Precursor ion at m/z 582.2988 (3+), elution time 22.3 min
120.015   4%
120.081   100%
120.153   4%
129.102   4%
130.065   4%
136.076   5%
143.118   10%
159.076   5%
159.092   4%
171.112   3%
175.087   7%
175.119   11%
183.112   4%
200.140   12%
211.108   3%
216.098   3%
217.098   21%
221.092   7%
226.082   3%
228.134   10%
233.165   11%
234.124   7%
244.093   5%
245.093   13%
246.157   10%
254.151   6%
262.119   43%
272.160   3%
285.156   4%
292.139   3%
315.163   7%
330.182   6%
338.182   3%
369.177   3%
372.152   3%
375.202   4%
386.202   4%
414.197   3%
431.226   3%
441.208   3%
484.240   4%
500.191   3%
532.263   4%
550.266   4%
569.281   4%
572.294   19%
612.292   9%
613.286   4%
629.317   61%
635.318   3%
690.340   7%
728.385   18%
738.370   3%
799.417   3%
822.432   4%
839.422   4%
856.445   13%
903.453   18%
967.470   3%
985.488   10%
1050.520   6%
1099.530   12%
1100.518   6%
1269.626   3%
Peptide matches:
- FNLTGLNEQVPH(+57.02)YR	0.90
Chemical formula: C78H117N23O23 | Calculated monoisotopic mass: 1743.8693 Da | Precursor error: +3.0 ppm | Matched intensity: 71% | Bonds covered: 12 of 13 | Protein's organism: Homo sapiens
Peak labels:
mz,ion
120.081,F immonium
629.317,y4
262.119,b2
728.385,y5
856.445,y6
245.093,b2-17
200.140,internal-NL-28
1099.530,y8
175.119,y1
228.134,internal-NL
985.488,y7
143.118,internal-GL-28
612.292,y4-17
315.163,y4^2+
234.124,a2
254.151,internal-LTG-18
244.093,internal-NE
136.076,Y immonium
159.076,internal-TG
550.266,y8^2+
839.422,y6-17
532.263,y3
484.240,y7-18^2+
375.202,b3
386.202,internal-NLTG
285.156,internal-GLN
272.160,internal-LTG
338.182,y2
372.152,internal-NEQ
171.112,internal-GL
226.082,internal-NE-18
967.470,y7-18
216.098,internal-NE-28
635.318,y10^2+
1269.626,y10
414.197,internal-GLNE
799.417,y13^2+
292.139,internal-PH(+57.02)

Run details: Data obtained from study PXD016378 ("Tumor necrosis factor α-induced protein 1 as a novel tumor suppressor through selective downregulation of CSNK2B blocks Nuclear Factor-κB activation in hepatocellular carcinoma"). This sample is of Homo sapiens origin. The study examines TNFAIP1 as a tumor suppressor in hepatocellular carcinoma acting through CSNK2B and NF-κB. Interaction partners of Myc-tagged TNFAIP1 were pulled down from MHCC97H cells by anti-Myc co-immunoprecipitation and identified by LC-MS/MS. Experimental condition: strain: MHCC97H; material: cells; genotype: overexpression of Myc-tagged TNFAIP1; treatment: anti-Myc co-immunoprecipitation; extract: anti-Myc pull-down, in-gel tryptic digest. The proteins were cleaved with trypsin. Spectra from Q Exactive HF-X, fragmentation method HCD.